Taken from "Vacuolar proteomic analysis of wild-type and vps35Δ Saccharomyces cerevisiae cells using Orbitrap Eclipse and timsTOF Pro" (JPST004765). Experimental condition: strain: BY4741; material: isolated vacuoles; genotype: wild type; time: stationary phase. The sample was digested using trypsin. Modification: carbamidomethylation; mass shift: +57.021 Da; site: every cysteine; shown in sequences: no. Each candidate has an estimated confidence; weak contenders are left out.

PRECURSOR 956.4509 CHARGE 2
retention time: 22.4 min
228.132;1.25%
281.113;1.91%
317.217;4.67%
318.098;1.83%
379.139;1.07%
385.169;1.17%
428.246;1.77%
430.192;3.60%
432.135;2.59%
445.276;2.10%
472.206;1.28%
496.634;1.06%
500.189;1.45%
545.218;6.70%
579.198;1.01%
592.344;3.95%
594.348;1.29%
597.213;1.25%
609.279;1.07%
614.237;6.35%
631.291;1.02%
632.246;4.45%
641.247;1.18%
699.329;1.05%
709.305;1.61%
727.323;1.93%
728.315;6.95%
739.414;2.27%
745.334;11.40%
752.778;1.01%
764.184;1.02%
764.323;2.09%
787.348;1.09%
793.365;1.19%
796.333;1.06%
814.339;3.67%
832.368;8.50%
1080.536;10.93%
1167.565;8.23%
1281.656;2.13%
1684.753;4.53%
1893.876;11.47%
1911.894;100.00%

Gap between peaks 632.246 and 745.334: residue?
The spacing comes out at 113.088. That corresponds to leucine or isoleucine (L/I), residue mass 113.084.

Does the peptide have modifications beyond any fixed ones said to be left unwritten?
No, none.

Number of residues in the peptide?
Number of residues: 17.

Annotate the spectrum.
317.217: y3 +LGK
445.276: y4 +Q
592.344: y5 +F
739.414: y6 +F
1080.536: y9 +PDE
1167.565: y10 +S
1684.753: y15
228.132: b2 +LN
430.192: b4 +SD
545.218: b5 +D
632.246: b6 +S
745.334: b7 +L
832.368: b8 +S
428.246: y4-NH3
614.237: b6-H2O
727.323: b7-H2O
728.315: b7-NH3
1911.894: parent
432.135: internal-NSDD
764.323: internal-PDEFFQ

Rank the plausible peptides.
LNSDDSLSPDEFFQLGK
Reliability: confident

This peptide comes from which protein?
Vacuole transporter chaperone complex subunit 5 (VTC5, P38966), residues 574 to 590.